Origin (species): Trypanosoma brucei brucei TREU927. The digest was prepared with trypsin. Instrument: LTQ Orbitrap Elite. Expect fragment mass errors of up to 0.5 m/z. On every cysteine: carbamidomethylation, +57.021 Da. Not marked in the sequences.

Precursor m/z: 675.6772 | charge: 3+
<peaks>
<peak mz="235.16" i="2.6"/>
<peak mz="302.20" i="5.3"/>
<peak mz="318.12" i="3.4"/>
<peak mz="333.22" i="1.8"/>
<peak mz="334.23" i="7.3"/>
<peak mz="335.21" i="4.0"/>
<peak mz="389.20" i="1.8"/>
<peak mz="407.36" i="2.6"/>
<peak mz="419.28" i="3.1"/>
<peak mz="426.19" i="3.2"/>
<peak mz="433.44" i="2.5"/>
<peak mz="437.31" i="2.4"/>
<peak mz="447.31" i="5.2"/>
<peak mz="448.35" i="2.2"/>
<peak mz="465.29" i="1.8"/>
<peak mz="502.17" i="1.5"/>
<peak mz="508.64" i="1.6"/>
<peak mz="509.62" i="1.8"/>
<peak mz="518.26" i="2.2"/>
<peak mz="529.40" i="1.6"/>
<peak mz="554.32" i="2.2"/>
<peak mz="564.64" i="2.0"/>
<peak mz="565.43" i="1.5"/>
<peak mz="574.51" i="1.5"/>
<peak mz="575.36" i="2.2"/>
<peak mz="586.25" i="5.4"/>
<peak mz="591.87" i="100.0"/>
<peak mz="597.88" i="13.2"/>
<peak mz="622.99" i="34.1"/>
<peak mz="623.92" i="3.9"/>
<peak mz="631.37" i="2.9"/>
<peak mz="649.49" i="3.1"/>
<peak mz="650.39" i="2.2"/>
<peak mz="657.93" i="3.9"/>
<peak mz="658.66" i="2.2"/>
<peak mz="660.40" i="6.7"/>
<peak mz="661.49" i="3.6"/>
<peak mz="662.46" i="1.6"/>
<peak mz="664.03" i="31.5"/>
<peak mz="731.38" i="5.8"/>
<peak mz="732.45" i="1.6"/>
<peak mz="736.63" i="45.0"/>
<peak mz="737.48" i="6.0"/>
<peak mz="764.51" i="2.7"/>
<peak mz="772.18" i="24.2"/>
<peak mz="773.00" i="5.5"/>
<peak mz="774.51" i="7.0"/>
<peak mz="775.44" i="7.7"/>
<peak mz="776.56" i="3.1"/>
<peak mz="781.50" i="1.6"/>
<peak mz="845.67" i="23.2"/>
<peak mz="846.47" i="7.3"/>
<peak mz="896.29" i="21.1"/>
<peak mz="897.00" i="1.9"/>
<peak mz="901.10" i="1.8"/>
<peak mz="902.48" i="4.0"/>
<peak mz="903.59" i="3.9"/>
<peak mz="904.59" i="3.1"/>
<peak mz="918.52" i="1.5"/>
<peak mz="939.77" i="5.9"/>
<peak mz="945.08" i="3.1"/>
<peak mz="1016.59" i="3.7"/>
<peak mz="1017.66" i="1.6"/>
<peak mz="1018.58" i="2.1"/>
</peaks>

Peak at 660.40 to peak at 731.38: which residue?
gap=70.98; residue=alanine (A); residue mass=71.04

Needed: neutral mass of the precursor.
M = (m/z − 1.00728) × 3 = 2024.010 Da.

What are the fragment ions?
y(4) at 426.19, y(6) +PH at 660.40, y(7) +A at 731.38, y(10) +TSV at 1018.58, y(12) 2+ +PE at 622.99, y(14) 2+ +LN at 736.63, y(15) 2+ +A at 772.18, y(16) 2+ +F at 845.67, y(17) 2+ +T at 896.29, y(17) 3+ at 597.88, b(2) +FS at 235.16, b(5) +TFA at 554.32, y(17)-H2O 3+ at 591.87, b(3)-H2O at 318.12, y(6) 13C at 661.49, y(7) 13C at 732.45

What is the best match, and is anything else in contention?
FSTFALNPETSVAPHGPPR
Conf.: 99%

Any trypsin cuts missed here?
Missed cleavages: none.